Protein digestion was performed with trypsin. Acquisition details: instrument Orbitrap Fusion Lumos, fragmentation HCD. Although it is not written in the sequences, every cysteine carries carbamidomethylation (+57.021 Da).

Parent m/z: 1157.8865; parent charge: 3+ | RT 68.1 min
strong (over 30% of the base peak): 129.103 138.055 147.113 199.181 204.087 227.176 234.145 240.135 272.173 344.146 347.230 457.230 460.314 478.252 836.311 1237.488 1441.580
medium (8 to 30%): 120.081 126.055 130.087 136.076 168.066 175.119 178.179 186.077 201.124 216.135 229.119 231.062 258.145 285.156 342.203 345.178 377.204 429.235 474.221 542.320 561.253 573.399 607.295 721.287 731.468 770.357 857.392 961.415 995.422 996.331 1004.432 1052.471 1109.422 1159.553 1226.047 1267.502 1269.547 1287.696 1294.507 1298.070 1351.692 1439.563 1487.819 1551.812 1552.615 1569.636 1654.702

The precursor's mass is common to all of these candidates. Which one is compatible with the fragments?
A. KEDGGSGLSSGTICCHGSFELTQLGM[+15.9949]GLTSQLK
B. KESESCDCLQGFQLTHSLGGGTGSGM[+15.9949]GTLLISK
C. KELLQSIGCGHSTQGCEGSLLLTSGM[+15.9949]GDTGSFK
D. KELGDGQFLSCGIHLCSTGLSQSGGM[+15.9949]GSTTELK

(B)
Matched b and y fragment ions: 2 for A, 20 for B, 2 for C and 2 for D.

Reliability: 99%
Matched peaks: 147.11 is y1 +K | 234.15 is y2 +S | 347.23 is y3 +I | 460.31 is y4 +L | 573.40 is y5 +L | 731.47 is y7 +GT | 1351.69 is y15 | 1551.81 is y17 +SL | 258.15 is b2 +KE | 345.18 is b3 +S | 474.22 is b4 +E | 561.25 is b5 +S | 721.29 is b6 +C | 836.31 is b7 +D | 1109.42 is b9 +CL | 1237.49 is b10 +Q | 1294.51 is b11 +G | 1441.58 is b12 +F | 1569.64 is b13 +Q | 1004.43 is b17^2+ | 129.10 is y1-H2O | 130.09 is y1-NH3 | 216.14 is y2-H2O | 1287.70 is y15-CH4SO | 1487.82 is y17-CH4SO | 240.14 is b2-H2O | 1552.62 is b13-NH3 | 995.42 is b17-H2O^2+ | 1052.47 is b18-NH3^2+ | 199.18 is int(LL-CO) | 201.12 is int(SL) | 227.18 is int(LL) | 285.16 is int(LGGG) | 120.08 is immonium F